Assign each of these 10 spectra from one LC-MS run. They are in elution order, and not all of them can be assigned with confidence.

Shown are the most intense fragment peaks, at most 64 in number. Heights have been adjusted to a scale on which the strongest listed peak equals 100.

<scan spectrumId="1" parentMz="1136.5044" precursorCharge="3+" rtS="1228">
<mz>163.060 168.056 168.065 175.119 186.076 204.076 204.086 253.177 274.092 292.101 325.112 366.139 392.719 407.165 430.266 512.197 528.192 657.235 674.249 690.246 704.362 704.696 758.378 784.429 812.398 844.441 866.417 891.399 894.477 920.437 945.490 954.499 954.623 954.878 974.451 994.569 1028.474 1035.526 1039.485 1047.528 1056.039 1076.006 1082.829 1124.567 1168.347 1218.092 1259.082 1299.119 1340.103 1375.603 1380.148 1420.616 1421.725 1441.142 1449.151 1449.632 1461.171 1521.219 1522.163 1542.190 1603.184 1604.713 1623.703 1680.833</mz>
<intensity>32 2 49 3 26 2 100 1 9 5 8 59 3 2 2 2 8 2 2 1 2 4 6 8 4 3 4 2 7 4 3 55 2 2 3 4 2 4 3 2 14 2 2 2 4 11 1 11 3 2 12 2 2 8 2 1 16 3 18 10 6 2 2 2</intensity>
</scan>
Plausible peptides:
- RPNQSQPLPPSSLQR with an N-glycan of about 1703 Da, composition not settled (probable)
Peak identities: 175.119 [y1]; 784.429 [y7]; 392.719 [y7^2+]; 994.569 [y9]; 168.065 [oxonium HexNAc-2H2O]; 186.076 [oxonium HexNAc-H2O]; 204.086 [oxonium HexNAc]; 366.139 [oxonium HexHexNAc]; 528.192 [oxonium Hex2HexNAc]; 704.362 [Y2^3+]; 758.378 [Y3^3+]; 812.398 [Y4^3+]; 866.417 [Y5^3+]; 954.499 [Y1^2+]; 1056.039 [Y2^2+]; 1218.092 [Y4^2+]; 1299.119 [Y5^2+]; 704.696 [Y2^3+ 13C]

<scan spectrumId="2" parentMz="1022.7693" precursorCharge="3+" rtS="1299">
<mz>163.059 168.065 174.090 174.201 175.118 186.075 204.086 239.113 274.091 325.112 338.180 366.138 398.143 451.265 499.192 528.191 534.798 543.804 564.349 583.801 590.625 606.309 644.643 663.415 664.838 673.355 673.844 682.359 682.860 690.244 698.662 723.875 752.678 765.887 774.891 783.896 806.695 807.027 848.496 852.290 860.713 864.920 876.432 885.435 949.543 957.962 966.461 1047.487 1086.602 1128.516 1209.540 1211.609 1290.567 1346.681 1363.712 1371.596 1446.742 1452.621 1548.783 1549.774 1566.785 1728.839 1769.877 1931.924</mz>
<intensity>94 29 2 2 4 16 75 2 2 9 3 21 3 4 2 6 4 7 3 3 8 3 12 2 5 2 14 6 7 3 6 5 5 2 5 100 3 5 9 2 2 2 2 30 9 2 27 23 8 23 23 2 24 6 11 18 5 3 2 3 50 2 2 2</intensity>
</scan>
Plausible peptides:
- YN[+1702.5813]HTGQVIIYR (probable)
Peak identities: 175.118 [y1]; 338.180 [y2]; 451.265 [y3]; 564.349 [y4]; 663.415 [y5]; 848.496 [y7]; 949.543 [y8]; 1086.602 [y9]; 543.804 [y9^2+]; 534.798 [y9-H2O^2+]; 398.143 [b3-NH3]; 499.192 [b4-NH3]; 168.065 [oxonium HexNAc-2H2O]; 186.075 [oxonium HexNAc-H2O]; 204.086 [oxonium HexNAc]; 366.138 [oxonium HexHexNAc]; 528.191 [oxonium Hex2HexNAc]; 590.625 [Y2^3+]; 644.643 [Y3^3+]; 682.359 [Y0^2+]; 698.662 [Y4^3+]; 752.678 [Y5^3+]; 783.896 [Y1^2+]; 885.435 [Y2^2+]; 966.461 [Y3^2+]; 1047.487 [Y4^2+]; 1128.516 [Y5^2+]; 1363.712 [Y0]; 1566.785 [Y1]; 1769.877 [Y2]; 1931.924 [Y3]; 239.113 [int. HT]; 682.860 [Y0^2+ 13C]

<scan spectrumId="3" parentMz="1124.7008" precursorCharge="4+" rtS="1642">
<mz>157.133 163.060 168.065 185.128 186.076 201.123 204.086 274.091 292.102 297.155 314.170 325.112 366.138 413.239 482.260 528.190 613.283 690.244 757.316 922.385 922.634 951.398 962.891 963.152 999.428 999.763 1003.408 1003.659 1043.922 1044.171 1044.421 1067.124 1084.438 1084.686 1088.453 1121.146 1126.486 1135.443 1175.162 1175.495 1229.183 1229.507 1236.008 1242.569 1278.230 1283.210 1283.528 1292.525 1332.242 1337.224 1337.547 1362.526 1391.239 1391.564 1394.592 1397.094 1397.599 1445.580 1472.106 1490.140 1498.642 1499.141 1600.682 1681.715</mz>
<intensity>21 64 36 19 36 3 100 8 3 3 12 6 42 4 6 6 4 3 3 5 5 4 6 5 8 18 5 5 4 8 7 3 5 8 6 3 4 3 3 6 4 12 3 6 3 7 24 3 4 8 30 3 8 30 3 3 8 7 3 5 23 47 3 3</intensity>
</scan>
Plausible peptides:
- ALEVNTVTC[+57.0215]QLNC[+57.0215]SDHGHC[+57.0215]DSFTK, glycosylated (about 1703 Da of glycan, composition uncertain) (probable)
Peak identities: 482.260 [y4]; 757.316 [y6]; 951.398 [y8]; 1088.453 [y9]; 185.128 [b2]; 314.170 [b3]; 413.239 [b4]; 157.133 [a2]; 168.065 [oxonium HexNAc-2H2O]; 186.076 [oxonium HexNAc-H2O]; 204.086 [oxonium HexNAc]; 366.138 [oxonium HexHexNAc]; 528.190 [oxonium Hex2HexNAc]; 999.428 [Y1^3+]; 1067.124 [Y2^3+]; 1121.146 [Y3^3+]; 1175.162 [Y4^3+]; 1229.183 [Y5^3+]; 1397.094 [Y0^2+]; 1498.642 [Y1^2+]; 201.123 [int. TV]; 999.763 [Y1^3+ 13C]; 1175.495 [Y4^3+ 13C]; 1229.507 [Y5^3+ 13C]; 1397.599 [Y0^2+ 13C]; 1499.141 [Y1^2+ 13C]

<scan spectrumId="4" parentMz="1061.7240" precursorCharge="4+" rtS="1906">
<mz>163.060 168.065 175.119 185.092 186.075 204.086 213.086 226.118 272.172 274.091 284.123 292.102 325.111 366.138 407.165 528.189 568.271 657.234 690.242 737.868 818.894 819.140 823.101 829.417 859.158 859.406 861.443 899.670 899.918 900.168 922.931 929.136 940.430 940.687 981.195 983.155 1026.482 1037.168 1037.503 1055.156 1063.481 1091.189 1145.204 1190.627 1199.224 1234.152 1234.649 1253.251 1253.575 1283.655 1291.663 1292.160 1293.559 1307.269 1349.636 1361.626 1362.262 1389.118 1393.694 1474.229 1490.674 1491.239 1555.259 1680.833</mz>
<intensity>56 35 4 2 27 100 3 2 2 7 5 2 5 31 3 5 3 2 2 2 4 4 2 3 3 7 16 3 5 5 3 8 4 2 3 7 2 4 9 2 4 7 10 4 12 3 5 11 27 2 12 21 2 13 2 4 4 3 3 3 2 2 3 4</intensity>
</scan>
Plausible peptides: none found

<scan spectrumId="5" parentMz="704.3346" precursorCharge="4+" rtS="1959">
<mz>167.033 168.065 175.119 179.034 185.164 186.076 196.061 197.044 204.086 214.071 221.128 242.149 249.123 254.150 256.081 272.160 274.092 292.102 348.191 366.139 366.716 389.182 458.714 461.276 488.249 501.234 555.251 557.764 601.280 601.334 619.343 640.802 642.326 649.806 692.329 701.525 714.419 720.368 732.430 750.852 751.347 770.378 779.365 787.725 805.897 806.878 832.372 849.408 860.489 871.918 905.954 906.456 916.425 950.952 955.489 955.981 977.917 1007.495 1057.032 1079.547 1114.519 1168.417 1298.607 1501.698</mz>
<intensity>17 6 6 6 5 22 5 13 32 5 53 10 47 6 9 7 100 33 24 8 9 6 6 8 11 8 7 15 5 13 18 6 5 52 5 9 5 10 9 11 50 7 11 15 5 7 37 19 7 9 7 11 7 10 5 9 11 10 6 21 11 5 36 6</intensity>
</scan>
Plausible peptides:
- TFVLSALQPSPTHSSSNTQR and O-linked sugar of composition HexNAc1Hex1NeuAc1 (+656.228 Da), position not fixed by the fragments (probable)
Peak identities: 175.119 [y1]; 692.329 [y6]; 779.365 [y7]; 916.425 [y8]; 458.714 [y8^2+]; 1114.519 [y10]; 557.764 [y10^2+]; 601.280 [y11^2+]; 1298.607 [y12]; 649.806 [y12^2+]; 770.378 [y14^2+]; 805.897 [y15^2+]; 849.408 [y16^2+]; 905.954 [y17^2+]; 955.489 [y18^2+]; 249.123 [b2]; 348.191 [b3]; 461.276 [b4]; 619.343 [b6]; 732.430 [b7]; 860.489 [b8]; 640.802 [y12-H2O^2+]; 601.334 [b6-H2O]; 714.419 [b7-H2O]; 221.128 [a2]; 168.065 [oxonium HexNAc-2H2O]; 186.076 [oxonium HexNAc-H2O]; 204.086 [oxonium HexNAc]; 274.092 [oxonium NeuAc-H2O]; 292.102 [oxonium NeuAc]; 366.139 [oxonium HexHexNAc]; 787.725 [Y1^3+]; 1079.547 [Y0^2+]; 242.149 [int. LQ]; 254.150 [int. LSA-H2O]; 272.160 [int. LSA]; 906.456 [y17^2+ 13C]

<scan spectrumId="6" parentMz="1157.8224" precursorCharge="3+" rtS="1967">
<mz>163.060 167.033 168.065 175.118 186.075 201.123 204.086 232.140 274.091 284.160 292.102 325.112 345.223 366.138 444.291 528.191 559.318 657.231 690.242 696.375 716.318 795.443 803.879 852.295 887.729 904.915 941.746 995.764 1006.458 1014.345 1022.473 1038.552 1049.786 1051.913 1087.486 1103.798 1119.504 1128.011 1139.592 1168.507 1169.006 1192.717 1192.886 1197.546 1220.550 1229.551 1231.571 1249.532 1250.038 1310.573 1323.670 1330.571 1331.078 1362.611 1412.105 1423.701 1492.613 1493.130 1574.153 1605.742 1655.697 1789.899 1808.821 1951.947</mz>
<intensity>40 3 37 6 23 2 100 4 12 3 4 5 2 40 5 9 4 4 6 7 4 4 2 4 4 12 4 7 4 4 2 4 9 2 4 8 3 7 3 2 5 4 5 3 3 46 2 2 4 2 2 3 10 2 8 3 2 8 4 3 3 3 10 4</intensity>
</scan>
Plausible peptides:
- VTTYC[+57.0215]NETM[+15.9949]TGWVHDVLGR carrying about 1216 Da of N-glycan of unsettled composition (probable)
Peak identities: 175.118 [y1]; 232.140 [y2]; 345.223 [y3]; 444.291 [y4]; 559.318 [y5]; 696.375 [y6]; 795.443 [y7]; 1038.552 [y9]; 1139.592 [y10]; 201.123 [b2]; 1323.670 [y12-CH4SO]; 284.160 [b3-H2O]; 168.065 [oxonium HexNAc-2H2O]; 186.075 [oxonium HexNAc-H2O]; 204.086 [oxonium HexNAc]; 366.138 [oxonium HexHexNAc]; 528.191 [oxonium Hex2HexNAc]; 887.729 [Y2^3+]; 941.746 [Y3^3+]; 995.764 [Y4^3+]; 1049.786 [Y5^3+]; 1128.011 [Y0^2+]; 1229.551 [Y1^2+]; 1331.078 [Y2^2+]; 1412.105 [Y3^2+]; 1493.130 [Y4^2+]

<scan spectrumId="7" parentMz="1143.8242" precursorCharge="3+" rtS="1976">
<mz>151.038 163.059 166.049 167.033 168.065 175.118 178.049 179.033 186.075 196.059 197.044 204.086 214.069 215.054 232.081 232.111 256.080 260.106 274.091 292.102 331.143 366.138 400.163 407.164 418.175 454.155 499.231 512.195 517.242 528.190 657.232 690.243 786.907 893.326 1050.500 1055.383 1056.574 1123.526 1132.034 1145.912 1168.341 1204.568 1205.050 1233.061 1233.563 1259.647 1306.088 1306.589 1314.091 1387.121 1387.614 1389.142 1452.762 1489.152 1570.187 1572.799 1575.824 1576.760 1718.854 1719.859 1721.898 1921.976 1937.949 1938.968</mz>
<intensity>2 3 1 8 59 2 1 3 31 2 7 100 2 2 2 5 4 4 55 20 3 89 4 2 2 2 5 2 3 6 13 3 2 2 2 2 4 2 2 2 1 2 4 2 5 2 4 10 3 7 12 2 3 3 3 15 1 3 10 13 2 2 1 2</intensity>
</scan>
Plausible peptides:
- C[+57.0215]VASVPSIPGLN[+2059.7349]R (probable)
Peak identities: 175.118 [y1]; 260.106 [b2]; 331.143 [b3]; 418.175 [b4]; 517.242 [b5]; 400.163 [b4-H2O]; 499.231 [b5-H2O]; 232.111 [a2]; 168.065 [oxonium HexNAc-2H2O]; 186.075 [oxonium HexNAc-H2O]; 204.086 [oxonium HexNAc]; 274.091 [oxonium NeuAc-H2O]; 292.102 [oxonium NeuAc]; 366.138 [oxonium HexHexNAc]; 512.195 [oxonium HexHexNAcFuc]; 528.190 [oxonium Hex2HexNAc]; 657.232 [oxonium HexHexNAcNeuAc]; 786.907 [Y1^2+]; 1050.500 [Y4^2+]; 1572.799 [Y1]; 1718.854 [Y1+Fuc]; 1719.859 [Y1+Fuc 13C]

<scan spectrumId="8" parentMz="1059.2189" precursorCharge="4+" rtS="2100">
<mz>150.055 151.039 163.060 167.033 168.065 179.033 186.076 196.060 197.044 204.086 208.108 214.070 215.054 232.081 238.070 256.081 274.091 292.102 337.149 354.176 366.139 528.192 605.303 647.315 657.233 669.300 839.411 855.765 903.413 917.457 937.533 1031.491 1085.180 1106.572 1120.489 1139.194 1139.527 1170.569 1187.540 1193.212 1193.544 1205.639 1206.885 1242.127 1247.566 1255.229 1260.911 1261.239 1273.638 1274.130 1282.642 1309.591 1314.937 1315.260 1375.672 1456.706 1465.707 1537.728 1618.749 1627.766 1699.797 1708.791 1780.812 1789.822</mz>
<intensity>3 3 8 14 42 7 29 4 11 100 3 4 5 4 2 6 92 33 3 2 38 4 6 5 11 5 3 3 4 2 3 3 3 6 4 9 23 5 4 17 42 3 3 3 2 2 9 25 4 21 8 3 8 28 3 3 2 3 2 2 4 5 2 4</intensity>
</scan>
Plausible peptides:
- QPQPN[+1872.6505]VSELVVGPLPHPSYM[+15.9949]R (probable)
Peak identities: 669.300 [y5]; 903.413 [y7]; 1170.569 [y10]; 354.176 [b3]; 605.303 [y5-CH4SO]; 839.411 [y7-CH4SO]; 1106.572 [y10-CH4SO]; 1205.639 [y11-CH4SO]; 208.108 [b2-H2O]; 337.149 [b3-NH3]; 647.315 [b6-NH3]; 168.065 [oxonium HexNAc-2H2O]; 186.076 [oxonium HexNAc-H2O]; 204.086 [oxonium HexNAc]; 274.091 [oxonium NeuAc-H2O]; 292.102 [oxonium NeuAc]; 366.139 [oxonium HexHexNAc]; 528.192 [oxonium Hex2HexNAc]; 657.233 [oxonium HexHexNAcNeuAc]; 1085.180 [Y5^3+]; 1282.642 [Y1^2+]

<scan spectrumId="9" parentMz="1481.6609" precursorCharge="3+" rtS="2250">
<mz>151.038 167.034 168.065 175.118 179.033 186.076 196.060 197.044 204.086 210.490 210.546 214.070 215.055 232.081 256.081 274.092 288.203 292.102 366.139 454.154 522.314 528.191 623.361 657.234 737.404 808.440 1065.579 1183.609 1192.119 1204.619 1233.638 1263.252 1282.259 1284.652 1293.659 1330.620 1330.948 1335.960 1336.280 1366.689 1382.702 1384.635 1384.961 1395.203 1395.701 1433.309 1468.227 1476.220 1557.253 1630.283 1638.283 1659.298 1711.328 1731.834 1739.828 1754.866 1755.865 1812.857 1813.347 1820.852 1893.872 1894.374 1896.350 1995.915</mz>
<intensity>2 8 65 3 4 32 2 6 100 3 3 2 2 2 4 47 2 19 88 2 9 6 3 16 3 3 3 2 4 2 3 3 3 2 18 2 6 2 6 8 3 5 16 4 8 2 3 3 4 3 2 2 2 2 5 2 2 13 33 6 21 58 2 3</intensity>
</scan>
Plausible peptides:
- LGLSFNSISAVDN[+2059.7349]GSLANTPHLR (probable)
Peak identities: 175.118 [y1]; 288.203 [y2]; 522.314 [y4]; 623.361 [y5]; 737.404 [y6]; 808.440 [y7]; 1065.579 [y10]; 1204.619 [b12]; 168.065 [oxonium HexNAc-2H2O]; 186.076 [oxonium HexNAc-H2O]; 204.086 [oxonium HexNAc]; 274.092 [oxonium NeuAc-H2O]; 292.102 [oxonium NeuAc]; 366.139 [oxonium HexHexNAc]; 528.191 [oxonium Hex2HexNAc]; 657.234 [oxonium HexHexNAcNeuAc]; 1192.119 [Y0^2+]; 1293.659 [Y1^2+]; 1366.689 [Y1+Fuc^2+]; 1395.203 [Y2^2+]; 1468.227 [Y2+Fuc^2+]; 1476.220 [Y3^2+]; 1557.253 [Y4^2+]; 1638.283 [Y5^2+]; 1395.701 [Y2^2+ 13C]

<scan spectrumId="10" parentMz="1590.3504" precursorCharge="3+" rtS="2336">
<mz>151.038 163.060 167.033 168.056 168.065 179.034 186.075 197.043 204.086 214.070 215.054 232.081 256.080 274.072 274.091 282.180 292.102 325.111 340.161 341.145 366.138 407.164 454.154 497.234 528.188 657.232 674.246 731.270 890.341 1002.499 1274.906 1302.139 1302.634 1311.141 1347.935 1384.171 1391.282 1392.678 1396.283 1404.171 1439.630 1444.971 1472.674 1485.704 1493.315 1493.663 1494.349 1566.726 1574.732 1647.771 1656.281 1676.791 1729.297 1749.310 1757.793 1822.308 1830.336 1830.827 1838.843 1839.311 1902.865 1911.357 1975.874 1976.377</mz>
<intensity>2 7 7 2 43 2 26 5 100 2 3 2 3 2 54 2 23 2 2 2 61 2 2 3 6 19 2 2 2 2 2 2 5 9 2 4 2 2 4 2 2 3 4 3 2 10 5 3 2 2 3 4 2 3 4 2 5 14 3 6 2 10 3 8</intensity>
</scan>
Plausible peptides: unidentified

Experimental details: The protein sample was treated with trypsin for digestion. Fragmentation method: HCD.